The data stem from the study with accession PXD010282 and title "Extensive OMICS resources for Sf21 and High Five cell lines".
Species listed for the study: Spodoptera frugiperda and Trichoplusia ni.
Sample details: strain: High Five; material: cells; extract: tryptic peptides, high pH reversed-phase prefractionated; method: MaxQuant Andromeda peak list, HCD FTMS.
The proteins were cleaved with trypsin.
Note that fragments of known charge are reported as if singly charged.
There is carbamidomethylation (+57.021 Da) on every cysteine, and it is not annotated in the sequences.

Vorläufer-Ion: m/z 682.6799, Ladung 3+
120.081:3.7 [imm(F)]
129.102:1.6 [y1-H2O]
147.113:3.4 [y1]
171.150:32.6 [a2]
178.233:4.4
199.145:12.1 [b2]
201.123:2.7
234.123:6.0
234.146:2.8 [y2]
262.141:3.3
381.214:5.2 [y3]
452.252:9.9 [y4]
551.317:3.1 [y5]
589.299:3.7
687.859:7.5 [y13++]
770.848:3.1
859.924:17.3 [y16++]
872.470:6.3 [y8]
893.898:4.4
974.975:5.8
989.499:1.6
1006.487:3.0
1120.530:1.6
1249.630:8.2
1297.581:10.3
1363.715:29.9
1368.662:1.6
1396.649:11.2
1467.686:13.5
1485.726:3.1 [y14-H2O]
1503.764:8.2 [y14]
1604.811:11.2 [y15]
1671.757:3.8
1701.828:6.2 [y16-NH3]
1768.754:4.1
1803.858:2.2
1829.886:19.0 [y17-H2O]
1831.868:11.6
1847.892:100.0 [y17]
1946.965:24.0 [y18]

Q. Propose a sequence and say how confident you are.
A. VVENTEGSRTTPSHVAFSK
Confidence: secure

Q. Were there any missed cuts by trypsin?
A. 1: after R9.

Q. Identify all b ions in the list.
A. b2.